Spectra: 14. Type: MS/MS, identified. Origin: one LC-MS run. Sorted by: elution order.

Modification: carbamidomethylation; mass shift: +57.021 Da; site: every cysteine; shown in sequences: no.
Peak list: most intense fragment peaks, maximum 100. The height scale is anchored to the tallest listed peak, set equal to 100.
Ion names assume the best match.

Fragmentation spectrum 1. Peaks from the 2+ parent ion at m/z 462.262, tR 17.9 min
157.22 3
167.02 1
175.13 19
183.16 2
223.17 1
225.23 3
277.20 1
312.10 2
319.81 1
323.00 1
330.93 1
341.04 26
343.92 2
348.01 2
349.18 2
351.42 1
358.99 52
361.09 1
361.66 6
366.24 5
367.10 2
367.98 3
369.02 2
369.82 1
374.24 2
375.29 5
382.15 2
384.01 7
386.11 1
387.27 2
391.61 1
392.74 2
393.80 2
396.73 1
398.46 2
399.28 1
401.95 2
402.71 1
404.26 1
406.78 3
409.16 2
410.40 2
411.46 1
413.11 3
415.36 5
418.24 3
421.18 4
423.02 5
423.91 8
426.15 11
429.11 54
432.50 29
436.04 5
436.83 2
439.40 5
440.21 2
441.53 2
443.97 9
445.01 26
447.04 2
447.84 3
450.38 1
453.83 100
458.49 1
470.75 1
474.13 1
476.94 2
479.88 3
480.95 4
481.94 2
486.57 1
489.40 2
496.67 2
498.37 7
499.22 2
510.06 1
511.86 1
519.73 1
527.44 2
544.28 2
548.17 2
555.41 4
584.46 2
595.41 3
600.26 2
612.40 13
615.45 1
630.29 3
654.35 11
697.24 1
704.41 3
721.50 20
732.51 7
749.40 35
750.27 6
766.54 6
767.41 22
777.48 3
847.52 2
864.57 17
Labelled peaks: 175.13 = y1, 312.10 = y2, 426.15 = y3, 498.37 = b4, 499.22 = b4 iso1, 555.41 = y4, 595.41 = b5-NH3, 612.40 = b5, 654.35 = y5, 721.50 = a6, 749.40 = b6, 750.27 = b6 iso1, 767.41 = y6
Best hit: RLVENHR - 0.99
Monoisotopic mass: 922.5097 Da; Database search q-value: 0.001; Residues the ladder does not order: none

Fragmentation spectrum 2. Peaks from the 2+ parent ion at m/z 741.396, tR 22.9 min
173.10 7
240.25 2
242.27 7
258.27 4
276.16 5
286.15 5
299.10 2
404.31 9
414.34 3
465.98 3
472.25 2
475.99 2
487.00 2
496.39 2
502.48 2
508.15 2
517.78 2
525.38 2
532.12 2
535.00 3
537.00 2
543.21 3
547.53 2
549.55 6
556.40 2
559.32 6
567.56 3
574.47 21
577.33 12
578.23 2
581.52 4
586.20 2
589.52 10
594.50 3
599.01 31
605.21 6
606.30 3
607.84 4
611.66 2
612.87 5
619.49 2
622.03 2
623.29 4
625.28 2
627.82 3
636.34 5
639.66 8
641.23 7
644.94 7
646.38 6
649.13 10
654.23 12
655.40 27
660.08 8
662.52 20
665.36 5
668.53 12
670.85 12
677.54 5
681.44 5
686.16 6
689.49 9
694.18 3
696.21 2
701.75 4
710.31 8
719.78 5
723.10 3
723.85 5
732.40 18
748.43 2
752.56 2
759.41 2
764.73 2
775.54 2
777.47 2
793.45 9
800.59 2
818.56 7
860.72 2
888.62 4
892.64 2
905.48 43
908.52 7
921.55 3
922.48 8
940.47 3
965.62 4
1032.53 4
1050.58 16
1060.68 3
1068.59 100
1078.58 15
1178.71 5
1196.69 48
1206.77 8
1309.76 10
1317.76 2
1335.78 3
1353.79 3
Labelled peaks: 173.10 = b2, 276.16 = y2, 286.15 = b3, 404.31 = y3, 414.34 = b4, 559.32 = b5-H2O, 574.47 = y5, 577.33 = b5, 578.23 = b5 iso1, 599.01 = y10++, 646.38 = b6-H2O, 655.40 = y11++, 668.53 = b12++, 689.49 = y6, 732.40 = precursor-H2O++, 775.54 = b7-H2O, 793.45 = b7, 818.56 = y7, 905.48 = y8, 908.52 = b8, 965.62 = b9, 1050.58 = y9-H2O or a10, 1060.68 = b10-H2O, 1068.59 = y9, 1078.58 = b10, 1196.69 = y10, 1206.77 = b11, 1309.76 = y11, 1317.76 = b12-H2O, 1335.78 = b12
Best hit: TAIKYSEDGIKEK - 0.99
Monoisotopic mass: 1480.7773 Da; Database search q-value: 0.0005; Residues the ladder does not order: T1-A2

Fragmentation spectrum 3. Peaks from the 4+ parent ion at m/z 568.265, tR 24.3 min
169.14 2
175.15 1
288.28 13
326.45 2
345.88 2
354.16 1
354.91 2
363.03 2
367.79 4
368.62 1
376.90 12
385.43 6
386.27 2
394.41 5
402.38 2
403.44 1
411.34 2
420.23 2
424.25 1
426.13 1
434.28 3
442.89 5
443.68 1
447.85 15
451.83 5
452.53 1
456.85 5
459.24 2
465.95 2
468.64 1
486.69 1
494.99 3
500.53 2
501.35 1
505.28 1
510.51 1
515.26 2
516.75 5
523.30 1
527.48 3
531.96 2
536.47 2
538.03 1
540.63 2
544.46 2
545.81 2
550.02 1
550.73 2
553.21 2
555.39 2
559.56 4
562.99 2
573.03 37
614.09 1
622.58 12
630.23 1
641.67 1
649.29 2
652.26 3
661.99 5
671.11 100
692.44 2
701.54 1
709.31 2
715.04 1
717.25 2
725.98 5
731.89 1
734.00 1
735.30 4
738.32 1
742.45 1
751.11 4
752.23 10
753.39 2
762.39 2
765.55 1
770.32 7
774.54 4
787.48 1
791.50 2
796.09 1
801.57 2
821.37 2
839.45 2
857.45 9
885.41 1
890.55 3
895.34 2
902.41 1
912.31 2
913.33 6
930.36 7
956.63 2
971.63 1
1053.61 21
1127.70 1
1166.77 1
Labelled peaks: 288.28 = y2, 376.90 = b6-H2O++ or y10-NH3+++, 447.85 = y12+++, 544.46 = y9++, 573.03 = y10++, 622.58 = y11++, 652.26 = b5-NH3, 671.11 = y12++, 751.11 = y13++, 752.23 = b6-H2O, 770.32 = b6, 801.57 = y14++, 912.31 = b7-H2O, 913.33 = b7-NH3, 930.36 = b7
Best hit: QCHENTCPVGVATQREDLR - 0.99
Monoisotopic mass: 2269.0328 Da; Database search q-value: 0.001; Residues the ladder does not order: Q1-N5, V11-D17, L18-R19

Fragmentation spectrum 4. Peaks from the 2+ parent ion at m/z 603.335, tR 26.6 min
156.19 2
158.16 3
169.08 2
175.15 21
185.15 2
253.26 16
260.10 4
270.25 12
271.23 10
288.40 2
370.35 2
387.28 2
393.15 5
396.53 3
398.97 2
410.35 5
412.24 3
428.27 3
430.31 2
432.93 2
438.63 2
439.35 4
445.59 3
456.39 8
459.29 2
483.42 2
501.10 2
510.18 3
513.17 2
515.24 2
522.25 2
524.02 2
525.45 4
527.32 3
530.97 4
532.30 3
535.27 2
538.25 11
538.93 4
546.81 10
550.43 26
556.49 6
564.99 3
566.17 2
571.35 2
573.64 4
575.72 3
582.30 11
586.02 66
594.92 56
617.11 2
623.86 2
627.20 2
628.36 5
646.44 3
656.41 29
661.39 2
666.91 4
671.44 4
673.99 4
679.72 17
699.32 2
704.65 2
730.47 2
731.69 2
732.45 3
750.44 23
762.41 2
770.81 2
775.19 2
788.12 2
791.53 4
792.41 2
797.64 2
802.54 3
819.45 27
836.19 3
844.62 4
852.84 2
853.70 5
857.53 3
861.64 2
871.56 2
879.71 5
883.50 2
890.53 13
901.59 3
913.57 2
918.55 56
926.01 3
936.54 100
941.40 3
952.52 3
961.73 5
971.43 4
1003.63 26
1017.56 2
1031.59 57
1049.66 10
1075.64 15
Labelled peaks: 158.16 = y1-NH3, 175.15 = y1, 253.26 = b2-NH3, 270.25 = b2, 288.40 = y2, 370.35 = y3-NH3, 428.27 = a4, 439.35 = b4-NH3, 456.39 = b4, 527.32 = b5, 546.81 = y9++, 550.43 = y4, 628.36 = a6, 656.41 = b6, 732.45 = y6-H2O, 750.44 = y6, 819.45 = b7, 890.53 = a8, 901.59 = b8-NH3, 918.55 = b8, 936.54 = y8, 1003.63 = a9, 1031.59 = b9, 1075.64 = y9-NH3
Best hit: LRGEAEYVLR - 0.99
Monoisotopic mass: 1204.6564 Da; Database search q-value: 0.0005; Residues the ladder does not order: G3-E4

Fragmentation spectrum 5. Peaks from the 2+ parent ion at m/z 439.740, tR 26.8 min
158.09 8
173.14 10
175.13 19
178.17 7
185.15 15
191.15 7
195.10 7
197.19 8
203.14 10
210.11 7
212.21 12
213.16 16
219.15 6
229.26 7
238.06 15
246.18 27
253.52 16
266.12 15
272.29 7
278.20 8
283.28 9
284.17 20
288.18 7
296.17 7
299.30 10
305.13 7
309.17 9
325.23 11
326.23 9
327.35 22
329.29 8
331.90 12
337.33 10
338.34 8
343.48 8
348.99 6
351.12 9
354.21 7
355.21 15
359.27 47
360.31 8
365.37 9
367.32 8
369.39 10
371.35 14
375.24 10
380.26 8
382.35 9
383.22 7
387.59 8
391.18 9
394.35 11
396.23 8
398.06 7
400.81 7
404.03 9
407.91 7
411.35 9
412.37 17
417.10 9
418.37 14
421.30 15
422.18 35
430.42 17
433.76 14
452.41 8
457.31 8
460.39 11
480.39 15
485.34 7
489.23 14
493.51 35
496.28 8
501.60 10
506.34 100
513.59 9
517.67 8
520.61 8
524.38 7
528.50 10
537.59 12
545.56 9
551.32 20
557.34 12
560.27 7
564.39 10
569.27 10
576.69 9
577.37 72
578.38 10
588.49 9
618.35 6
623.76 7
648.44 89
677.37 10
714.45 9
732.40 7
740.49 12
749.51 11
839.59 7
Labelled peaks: 158.09 = y1-NH3, 175.13 = y1, 203.14 = a2, 213.16 = b2-H2O, 246.18 = y2, 284.17 = b3-H2O, 355.21 = b4-H2O, 359.27 = y3, 360.31 = y3 iso1, 375.24 = y7++, 506.34 = y4, 577.37 = y5, 578.38 = y5 iso1, 648.44 = y6, 732.40 = y7-NH3, 749.51 = y7
Best hit: ETAAFIAR - 0.99
Monoisotopic mass: 877.4658 Da; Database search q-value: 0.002; Residues the ladder does not order: none

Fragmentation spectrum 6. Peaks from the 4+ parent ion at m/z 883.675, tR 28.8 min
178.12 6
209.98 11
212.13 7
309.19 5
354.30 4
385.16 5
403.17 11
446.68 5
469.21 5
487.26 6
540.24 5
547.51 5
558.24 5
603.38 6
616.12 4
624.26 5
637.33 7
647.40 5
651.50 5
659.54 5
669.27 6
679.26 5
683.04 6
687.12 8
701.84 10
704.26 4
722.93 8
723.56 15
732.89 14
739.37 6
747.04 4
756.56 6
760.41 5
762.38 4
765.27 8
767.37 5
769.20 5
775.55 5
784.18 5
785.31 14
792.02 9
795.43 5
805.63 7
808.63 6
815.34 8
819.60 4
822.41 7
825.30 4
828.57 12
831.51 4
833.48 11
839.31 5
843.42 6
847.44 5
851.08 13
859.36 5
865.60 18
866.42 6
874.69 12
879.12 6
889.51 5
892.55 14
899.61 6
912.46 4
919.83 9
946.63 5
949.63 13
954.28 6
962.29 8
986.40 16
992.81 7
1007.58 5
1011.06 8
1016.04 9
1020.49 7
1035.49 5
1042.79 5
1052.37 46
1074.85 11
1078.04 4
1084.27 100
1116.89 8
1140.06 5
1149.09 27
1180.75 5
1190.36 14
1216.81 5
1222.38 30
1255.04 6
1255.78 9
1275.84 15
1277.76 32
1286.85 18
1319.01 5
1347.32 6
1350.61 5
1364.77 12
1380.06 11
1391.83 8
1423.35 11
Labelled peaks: 469.21 = b6-H2O, 487.26 = b6, 540.24 = b7-H2O, 558.24 = b7, 669.27 = b8-H2O, 795.43 = y7, 831.51 = b10, 892.55 = y8, 1016.04 = y28+++, 1020.49 = y9, 1084.27 = y20++, 1149.09 = y21++, 1216.81 = y11, 1222.38 = y22++, 1277.76 = y23-H2O++, 1286.85 = y23++, 1380.06 = y25++, 1423.35 = y26++
Best hit: AGATADAESGEEFEPVEAARPETPVKPM[Oxidation]TATEVK - 0.99
Monoisotopic mass: 3530.6723 Da; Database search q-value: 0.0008; Residues the ladder does not order: A1-D6, P15-T23, P24-V25, M28-K34

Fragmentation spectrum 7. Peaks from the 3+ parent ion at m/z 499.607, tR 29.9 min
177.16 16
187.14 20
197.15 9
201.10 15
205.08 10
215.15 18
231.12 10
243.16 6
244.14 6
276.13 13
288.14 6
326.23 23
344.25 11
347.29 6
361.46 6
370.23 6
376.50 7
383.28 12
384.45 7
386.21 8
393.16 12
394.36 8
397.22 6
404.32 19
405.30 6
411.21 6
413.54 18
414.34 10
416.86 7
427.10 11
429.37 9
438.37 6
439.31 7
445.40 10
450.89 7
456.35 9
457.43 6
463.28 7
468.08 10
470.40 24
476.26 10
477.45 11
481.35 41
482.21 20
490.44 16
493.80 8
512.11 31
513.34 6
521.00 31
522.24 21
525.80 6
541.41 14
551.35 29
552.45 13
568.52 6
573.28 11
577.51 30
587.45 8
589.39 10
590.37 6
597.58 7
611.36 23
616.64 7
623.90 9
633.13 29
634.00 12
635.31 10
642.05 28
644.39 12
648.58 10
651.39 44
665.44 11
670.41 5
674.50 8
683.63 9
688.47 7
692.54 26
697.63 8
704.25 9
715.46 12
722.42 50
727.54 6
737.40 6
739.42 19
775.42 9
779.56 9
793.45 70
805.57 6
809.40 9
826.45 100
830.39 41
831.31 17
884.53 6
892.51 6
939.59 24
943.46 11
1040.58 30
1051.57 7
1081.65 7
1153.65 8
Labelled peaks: 187.14 = a2, 197.15 = b2-H2O, 215.15 = b2, 326.23 = b3-H2O, 344.25 = b3, 370.23 = y6++, 383.28 = y3, 439.31 = b4-H2O, 470.40 = y8++, 521.00 = y9++, 577.51 = y10++, 611.36 = y5, 642.05 = y11++, 692.54 = y12++, 722.42 = y6-NH3, 739.42 = y6, 809.40 = y7-NH3, 826.45 = y7, 939.59 = y8, 1040.58 = y9, 1153.65 = y10
Best hit: LTELTISQVEHAR - 0.99
Monoisotopic mass: 1495.7995 Da; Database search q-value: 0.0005; Residues the ladder does not order: V9-E10, H11-R13

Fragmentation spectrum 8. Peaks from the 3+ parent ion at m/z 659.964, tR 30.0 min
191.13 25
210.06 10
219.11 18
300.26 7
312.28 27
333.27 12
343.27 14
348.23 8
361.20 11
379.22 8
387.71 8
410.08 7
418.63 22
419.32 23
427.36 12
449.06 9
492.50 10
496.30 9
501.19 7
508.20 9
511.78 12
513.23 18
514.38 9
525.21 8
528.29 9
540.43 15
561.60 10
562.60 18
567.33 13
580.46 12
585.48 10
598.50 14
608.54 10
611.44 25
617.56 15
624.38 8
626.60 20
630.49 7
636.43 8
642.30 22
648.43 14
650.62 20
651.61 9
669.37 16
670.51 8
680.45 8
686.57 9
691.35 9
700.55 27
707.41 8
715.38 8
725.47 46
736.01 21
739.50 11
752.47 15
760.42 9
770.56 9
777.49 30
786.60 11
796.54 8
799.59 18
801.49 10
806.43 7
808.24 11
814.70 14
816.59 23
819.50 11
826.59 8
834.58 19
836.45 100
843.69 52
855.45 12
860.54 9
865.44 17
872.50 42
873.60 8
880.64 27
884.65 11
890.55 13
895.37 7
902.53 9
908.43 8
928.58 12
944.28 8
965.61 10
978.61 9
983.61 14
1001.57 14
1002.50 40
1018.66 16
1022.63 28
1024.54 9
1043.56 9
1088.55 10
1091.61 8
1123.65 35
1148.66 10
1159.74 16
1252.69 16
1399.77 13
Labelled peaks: 191.13 = a2, 219.11 = b2, 312.28 = y2, 348.23 = b3, 427.36 = y3, 508.20 = b4, 511.78 = y9++, 540.43 = y4, 562.60 = y10++, 611.44 = y5, 700.55 = y12++, 736.01 = y13++, 739.50 = y6, 819.50 = y7-NH3, 836.45 = y7, 855.45 = b7, 880.64 = y15++, 902.53 = b16++, 965.61 = y8, 1022.63 = y9, 1123.65 = y10, 1252.69 = y11, 1399.77 = y12
Best hit: AFECAFETGEPQAIDHR - 0.99
Monoisotopic mass: 1976.8687 Da; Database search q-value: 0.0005; Residues the ladder does not order: A1-F2

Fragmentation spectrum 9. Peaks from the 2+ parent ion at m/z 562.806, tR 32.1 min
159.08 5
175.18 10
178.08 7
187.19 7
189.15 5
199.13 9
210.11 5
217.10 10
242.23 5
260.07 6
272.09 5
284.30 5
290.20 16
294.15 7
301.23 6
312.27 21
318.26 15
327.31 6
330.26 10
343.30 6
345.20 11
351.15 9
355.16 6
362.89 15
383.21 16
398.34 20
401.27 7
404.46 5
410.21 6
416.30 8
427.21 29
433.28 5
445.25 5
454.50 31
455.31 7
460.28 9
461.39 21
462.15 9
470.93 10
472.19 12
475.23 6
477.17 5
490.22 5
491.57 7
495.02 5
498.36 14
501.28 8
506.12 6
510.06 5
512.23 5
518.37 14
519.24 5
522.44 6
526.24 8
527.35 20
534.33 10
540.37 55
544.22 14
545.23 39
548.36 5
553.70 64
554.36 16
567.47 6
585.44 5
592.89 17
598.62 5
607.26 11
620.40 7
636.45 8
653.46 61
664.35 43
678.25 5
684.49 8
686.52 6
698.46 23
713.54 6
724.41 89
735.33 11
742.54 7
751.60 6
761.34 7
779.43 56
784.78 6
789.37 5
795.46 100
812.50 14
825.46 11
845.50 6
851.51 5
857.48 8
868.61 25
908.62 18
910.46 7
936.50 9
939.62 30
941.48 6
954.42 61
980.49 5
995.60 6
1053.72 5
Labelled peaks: 175.18 = y1, 189.15 = a2, 199.13 = b2-H2O, 217.10 = b2, 290.20 = y2, 312.27 = b3-H2O, 330.26 = b3, 362.89 = y6++, 383.21 = b4-H2O, 398.34 = y7++, 401.27 = b4, 410.21 = y3-NH3, 427.21 = y3, 472.19 = b5, 498.36 = y9++, 540.37 = y4, 553.70 = precursor-H2O++, 585.44 = b6, 653.46 = y5, 698.46 = b7, 724.41 = y6, 795.46 = y7, 908.62 = y8, 995.60 = y9
Best hit: ESLAALLHDR - 0.99
Monoisotopic mass: 1123.5986 Da; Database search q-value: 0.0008; Residues the ladder does not order: none

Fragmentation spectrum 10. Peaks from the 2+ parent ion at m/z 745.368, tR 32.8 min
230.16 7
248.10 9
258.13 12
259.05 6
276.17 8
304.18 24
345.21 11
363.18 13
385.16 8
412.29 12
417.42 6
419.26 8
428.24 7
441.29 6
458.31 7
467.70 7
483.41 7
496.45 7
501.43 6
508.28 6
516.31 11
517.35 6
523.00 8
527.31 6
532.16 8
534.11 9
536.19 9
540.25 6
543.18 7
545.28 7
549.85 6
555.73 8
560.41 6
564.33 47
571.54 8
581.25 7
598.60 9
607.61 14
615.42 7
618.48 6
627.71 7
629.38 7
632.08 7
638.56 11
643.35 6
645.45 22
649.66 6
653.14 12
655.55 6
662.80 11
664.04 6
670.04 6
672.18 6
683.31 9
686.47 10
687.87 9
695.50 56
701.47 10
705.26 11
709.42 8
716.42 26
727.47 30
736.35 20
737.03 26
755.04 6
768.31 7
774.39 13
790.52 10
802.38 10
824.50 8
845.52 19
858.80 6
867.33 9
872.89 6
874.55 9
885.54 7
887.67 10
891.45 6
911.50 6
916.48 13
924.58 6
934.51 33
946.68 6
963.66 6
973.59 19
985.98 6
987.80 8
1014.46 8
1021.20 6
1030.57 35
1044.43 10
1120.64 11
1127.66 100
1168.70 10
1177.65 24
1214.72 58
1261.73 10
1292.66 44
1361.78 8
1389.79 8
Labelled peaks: 248.10 = a2, 258.13 = b2-H2O, 276.17 = b2, 304.18 = y2, 345.21 = b3-H2O, 363.18 = b3, 419.26 = y3, 517.35 = b5, 564.33 = y11++, 645.45 = y5, 716.42 = y6, 736.35 = precursor-H2O++, 774.39 = b8, 845.52 = y7, 916.48 = y8, 973.59 = y9, 1030.57 = y10, 1127.66 = y11, 1168.70 = b12-H2O, 1214.72 = y12, 1361.78 = y13
Best hit: QFSPGGAEALIDER - 0.99
Monoisotopic mass: 1488.7209 Da; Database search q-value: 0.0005; Residues the ladder does not order: E13-R14

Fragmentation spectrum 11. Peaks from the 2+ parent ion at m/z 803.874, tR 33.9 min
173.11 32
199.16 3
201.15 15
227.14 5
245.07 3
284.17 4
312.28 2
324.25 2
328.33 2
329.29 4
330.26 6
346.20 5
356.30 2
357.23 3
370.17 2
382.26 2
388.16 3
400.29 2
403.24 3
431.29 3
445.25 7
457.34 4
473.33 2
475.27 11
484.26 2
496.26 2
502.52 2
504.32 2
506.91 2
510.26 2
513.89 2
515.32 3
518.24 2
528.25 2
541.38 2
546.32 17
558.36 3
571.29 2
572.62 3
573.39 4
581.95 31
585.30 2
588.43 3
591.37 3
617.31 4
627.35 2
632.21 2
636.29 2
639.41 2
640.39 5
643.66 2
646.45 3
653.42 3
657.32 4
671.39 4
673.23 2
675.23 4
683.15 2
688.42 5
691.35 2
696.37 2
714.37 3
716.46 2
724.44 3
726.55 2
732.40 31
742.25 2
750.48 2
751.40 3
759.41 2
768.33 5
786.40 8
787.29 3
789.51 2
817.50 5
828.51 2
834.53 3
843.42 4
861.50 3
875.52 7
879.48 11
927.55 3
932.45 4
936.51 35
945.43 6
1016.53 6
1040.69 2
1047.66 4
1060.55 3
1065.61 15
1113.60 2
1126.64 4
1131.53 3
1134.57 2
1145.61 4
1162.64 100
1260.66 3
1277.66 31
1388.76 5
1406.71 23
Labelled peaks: 173.11 = a2, 201.15 = b2, 328.33 = y3-H2O, 329.29 = y3-NH3, 330.26 = b3, 346.20 = y3, 445.25 = b4, 457.34 = y4-H2O, 475.27 = y4, 528.25 = y5-H2O, 546.32 = y5, 581.95 = y10++, 653.42 = b6-H2O, 671.39 = b6, 714.37 = y6-H2O, 732.40 = y6, 861.50 = y7-H2O, 875.52 = b8, 879.48 = y7, 936.51 = y8, 1065.61 = y9, 1145.61 = y10-NH3, 1162.64 = y10, 1260.66 = y11-NH3, 1277.66 = y11, 1388.76 = y12-H2O, 1406.71 = y12
Best hit: SIEDPEGFWAEQAK - 0.99
Monoisotopic mass: 1605.7311 Da; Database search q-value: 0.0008; Residues the ladder does not order: S1-I2, Q12-K14

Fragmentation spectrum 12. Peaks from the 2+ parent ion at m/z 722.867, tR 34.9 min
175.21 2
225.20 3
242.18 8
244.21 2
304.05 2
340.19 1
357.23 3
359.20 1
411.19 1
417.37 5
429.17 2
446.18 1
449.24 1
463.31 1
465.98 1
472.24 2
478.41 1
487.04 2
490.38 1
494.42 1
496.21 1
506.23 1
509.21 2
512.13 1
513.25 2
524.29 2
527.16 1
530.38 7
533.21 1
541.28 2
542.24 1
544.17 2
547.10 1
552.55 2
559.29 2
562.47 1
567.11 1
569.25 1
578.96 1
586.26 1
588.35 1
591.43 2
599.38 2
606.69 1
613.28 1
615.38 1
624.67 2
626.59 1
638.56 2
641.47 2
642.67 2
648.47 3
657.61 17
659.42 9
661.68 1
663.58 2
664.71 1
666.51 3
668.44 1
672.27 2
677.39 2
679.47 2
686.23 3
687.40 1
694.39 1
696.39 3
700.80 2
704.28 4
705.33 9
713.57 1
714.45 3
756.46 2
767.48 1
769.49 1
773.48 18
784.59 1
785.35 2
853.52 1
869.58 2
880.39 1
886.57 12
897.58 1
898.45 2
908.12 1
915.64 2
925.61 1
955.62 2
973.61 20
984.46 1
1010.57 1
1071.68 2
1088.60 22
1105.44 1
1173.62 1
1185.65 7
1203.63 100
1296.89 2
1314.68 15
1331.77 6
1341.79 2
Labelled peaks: 175.21 = y1, 225.20 = b2-NH3, 242.18 = b2, 357.23 = b3, 417.37 = y3, 530.38 = y4, 559.29 = b5, 657.61 = y11-H2O++, 659.42 = y5, 666.51 = y11++, 773.48 = y6, 886.57 = y7, 898.45 = b8-NH3, 955.62 = y8-H2O, 973.61 = y8, 1088.60 = y9, 1185.65 = y10-H2O, 1203.63 = y10, 1314.68 = y11-NH3, 1331.77 = y11
Best hit: LQDDSLNELLER - 0.99
Monoisotopic mass: 1443.7205 Da; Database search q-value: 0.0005; Residues the ladder does not order: L10-E11

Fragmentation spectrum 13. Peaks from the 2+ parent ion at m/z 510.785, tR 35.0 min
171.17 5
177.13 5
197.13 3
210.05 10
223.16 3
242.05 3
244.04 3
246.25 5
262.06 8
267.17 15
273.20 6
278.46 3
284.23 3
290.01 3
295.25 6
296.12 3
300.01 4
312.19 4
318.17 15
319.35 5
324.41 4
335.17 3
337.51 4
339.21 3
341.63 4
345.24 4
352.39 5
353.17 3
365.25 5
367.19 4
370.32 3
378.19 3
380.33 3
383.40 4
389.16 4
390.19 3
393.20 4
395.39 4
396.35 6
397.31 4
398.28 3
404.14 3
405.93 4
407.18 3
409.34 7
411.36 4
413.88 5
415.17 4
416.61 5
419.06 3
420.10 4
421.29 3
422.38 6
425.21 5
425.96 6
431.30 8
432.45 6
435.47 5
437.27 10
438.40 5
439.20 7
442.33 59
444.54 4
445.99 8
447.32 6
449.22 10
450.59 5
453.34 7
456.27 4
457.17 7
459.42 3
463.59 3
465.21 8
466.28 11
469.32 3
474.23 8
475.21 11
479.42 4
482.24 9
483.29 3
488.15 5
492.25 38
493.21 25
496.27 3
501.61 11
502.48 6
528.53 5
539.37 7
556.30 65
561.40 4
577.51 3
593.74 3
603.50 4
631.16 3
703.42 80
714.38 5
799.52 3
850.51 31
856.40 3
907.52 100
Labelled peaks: 171.17 = b2, 246.25 = y2, 318.17 = b3, 345.24 = y3, 437.27 = a4, 442.33 = y4, 447.32 = b4-H2O, 465.21 = b4, 501.61 = precursor-H2O++, 556.30 = y5, 561.40 = b5-H2O, 703.42 = y6, 850.51 = y7, 907.52 = y8
Best hit: LGFFNPVAR - 0.99
Monoisotopic mass: 1019.5553 Da; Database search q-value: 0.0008; Residues the ladder does not order: A8-R9

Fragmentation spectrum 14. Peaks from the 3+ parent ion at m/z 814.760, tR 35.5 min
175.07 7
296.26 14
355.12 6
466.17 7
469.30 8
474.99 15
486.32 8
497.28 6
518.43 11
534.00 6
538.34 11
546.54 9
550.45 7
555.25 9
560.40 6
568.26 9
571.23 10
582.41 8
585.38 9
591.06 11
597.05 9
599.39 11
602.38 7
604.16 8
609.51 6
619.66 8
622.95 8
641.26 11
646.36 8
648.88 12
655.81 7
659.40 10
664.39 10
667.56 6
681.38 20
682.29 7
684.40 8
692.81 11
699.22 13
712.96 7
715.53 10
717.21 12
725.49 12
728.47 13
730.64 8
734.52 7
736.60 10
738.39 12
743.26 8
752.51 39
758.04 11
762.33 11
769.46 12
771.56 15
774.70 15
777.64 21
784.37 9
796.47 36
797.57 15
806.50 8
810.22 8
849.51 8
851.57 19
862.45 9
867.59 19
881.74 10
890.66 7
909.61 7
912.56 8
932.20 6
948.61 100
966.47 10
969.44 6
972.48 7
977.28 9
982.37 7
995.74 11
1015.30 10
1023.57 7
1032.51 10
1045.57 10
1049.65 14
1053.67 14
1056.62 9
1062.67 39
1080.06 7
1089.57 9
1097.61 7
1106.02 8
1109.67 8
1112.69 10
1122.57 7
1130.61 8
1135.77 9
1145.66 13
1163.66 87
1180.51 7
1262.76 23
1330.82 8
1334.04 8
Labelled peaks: 175.07 = y1, 296.26 = b3-H2O, 474.99 = y8++, 518.43 = y4, 546.54 = b11-H2O++, 591.06 = b12++, 622.95 = y11-H2O++, 664.39 = y5-NH3, 667.56 = y12++, 681.38 = y5, 682.29 = y5 iso1, 734.52 = y6-H2O, 752.51 = y6, 796.47 = b16++, 851.57 = y7, 881.74 = b18++, 948.61 = y8, 995.74 = b10, 1045.57 = y9-NH3, 1062.67 = y9, 1109.67 = b11, 1145.66 = y10-H2O, 1163.66 = y10, 1262.76 = y11
Best hit: ITVPNGDLANNAVTNPVAYETLR - 0.99
Monoisotopic mass: 2441.2551 Da; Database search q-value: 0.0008; Residues the ladder does not order: I1-N10, E20-L22

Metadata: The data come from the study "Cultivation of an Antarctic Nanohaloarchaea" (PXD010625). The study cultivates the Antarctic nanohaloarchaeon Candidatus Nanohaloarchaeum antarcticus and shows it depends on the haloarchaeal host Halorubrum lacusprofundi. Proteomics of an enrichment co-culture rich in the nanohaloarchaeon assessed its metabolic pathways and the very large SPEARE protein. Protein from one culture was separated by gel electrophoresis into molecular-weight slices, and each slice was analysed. Sample details: run type: fraction series; organism: Candidatus Nanohaloarchaeum antarcticus with Halorubrum lacusprofundi (enrichment co-culture); material: cells (whole cell protein extract); extract: SDS-PAGE gel slice, in-gel trypsin digest; fraction: gel slice 175-315 kDa. Proteins were cut into peptides with trypsin. The experiment used Orbitrap Fusion Lumos as its mass spectrometer. The fragment scans are low resolution (about ±0.5 m/z).